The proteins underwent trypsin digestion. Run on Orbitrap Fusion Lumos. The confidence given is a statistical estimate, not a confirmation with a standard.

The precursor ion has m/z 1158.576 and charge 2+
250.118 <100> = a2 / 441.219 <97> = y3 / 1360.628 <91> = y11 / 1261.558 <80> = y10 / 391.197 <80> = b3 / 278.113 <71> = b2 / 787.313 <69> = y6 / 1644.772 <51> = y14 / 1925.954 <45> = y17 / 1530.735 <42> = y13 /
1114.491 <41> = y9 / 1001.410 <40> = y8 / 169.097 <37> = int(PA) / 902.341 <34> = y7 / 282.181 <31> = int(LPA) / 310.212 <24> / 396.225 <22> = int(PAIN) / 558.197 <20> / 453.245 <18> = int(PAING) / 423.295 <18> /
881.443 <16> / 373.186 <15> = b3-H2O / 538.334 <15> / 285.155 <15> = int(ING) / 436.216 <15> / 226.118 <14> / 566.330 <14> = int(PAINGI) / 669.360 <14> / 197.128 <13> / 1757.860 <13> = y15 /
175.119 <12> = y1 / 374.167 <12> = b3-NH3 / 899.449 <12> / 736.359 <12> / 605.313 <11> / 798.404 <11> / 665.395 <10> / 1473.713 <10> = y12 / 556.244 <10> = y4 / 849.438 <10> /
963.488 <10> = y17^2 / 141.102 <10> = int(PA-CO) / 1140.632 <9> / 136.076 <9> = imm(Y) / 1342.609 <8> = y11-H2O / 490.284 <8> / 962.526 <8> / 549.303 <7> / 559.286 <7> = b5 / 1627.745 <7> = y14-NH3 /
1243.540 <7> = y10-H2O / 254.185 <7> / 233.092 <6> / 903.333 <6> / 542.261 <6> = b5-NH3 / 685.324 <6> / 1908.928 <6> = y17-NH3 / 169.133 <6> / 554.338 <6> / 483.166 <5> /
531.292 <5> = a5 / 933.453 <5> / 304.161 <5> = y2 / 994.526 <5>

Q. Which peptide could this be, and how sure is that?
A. {"NYLPAINGIVFLVDC(cam)ADHER": 0.99}

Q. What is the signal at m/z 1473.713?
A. At m/z 1473.713: y12, corresponding to the last 12 residues (IVFLVDCADHER), charge 1+.